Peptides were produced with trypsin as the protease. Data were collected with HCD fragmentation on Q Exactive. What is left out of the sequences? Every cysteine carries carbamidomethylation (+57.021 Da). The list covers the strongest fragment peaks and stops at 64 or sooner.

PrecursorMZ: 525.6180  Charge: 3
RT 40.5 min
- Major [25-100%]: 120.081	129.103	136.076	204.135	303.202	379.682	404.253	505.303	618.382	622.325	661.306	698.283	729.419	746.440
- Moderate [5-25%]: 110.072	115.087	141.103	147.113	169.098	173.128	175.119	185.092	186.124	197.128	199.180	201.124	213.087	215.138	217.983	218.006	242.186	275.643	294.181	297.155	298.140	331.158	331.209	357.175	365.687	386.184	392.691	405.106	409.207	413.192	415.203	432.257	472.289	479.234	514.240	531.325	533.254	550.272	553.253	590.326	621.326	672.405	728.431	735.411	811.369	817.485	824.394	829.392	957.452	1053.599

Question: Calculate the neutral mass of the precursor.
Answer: 1573.832 Da; that is (m/z − 1.00728) times 3.

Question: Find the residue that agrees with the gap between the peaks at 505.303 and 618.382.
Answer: A difference of 113.079 is observed; it matches leucine or isoleucine (L/I), residue mass 113.084.

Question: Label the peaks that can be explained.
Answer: 110.072 imm. H, 120.081 imm. F, 129.103 y1-H2O+, 141.103 int(PA-CO), 147.113 y1+, 169.098 int(PA), 173.128 int(TV-CO), 186.124 y2-H2O+, 197.128 int(LT-H2O), 201.124 int(TV), 204.135 y2+, 215.138 int(LT), 297.155 int(QPA), 303.202 y3+, 331.158 b5++, 379.682 b6++, 386.184 b3+, 404.253 y4+, 413.192 int(HFQ), 415.203 b7++, 479.234 b8++, 505.303 y5+, 514.240 int(THFQ), 533.254 b4+, 618.382 y6+, 661.306 b5+, 728.431 y7-H2O+, 729.419 y7-NH3+, 746.440 y7+, 817.485 y8+, 829.392 b7+, 957.452 b8+

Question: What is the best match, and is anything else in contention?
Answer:
1) FTHFQPAQLTTVGK (very strong, 99%)

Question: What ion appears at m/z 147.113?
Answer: Ion: y1+. m/z: 147.113. Corresponds to the last residue (K), charge 1+.

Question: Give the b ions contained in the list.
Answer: b3, b4, b5, b6, b7 and b8.

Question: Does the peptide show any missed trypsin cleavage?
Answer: No missed cleavages.

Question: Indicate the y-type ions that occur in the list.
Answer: y1, y2, y3, y4, y5, y6, y7 and y8.